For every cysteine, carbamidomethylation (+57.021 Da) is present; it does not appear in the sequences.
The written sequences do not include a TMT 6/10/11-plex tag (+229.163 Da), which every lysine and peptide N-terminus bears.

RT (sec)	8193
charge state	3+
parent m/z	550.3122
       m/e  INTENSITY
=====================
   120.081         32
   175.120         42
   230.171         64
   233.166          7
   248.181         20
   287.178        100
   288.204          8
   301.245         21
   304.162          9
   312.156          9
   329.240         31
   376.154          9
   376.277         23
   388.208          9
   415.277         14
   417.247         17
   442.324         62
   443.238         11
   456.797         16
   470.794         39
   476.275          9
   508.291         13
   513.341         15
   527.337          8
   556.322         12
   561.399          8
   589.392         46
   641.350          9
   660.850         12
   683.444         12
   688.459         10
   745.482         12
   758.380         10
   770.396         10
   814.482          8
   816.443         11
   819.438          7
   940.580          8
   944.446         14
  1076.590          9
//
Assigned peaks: 175.12 y1, 304.16 y2, 287.18 y4^2, 388.21 y6^2, 660.85 y11^2, 329.24 b1, 442.32 b2, 589.39 b3, 688.46 b4, 745.48 b5, 1076.59 b8, 443.24 y3-NH3, 556.32 y4-NH3, 758.38 y6-NH3, 944.45 y8-NH3, 301.25 a1, 561.40 a3, 120.08 immonium F, 230.17 tag ion
Best match: VLFVGESDIRER
ID confidence: almost certain, 99%
Next best: nothing close
Mods: only the fixed ones | Calculated mass: 1647.9147 Da | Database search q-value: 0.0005 | Order not shown by the fragments: S7-D8, I9-R10

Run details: The biological source of the sample is Homo sapiens. Sample conditions: material: lung tissue; clinical group: never-smoker lung adenocarcinoma without EGFR or ALK alteration; extract: tryptic peptides, high-pH reversed-phase fraction, global proteome; fraction: 7. Proteins were cut into peptides with trypsin. Measured on Q Exactive (HCD).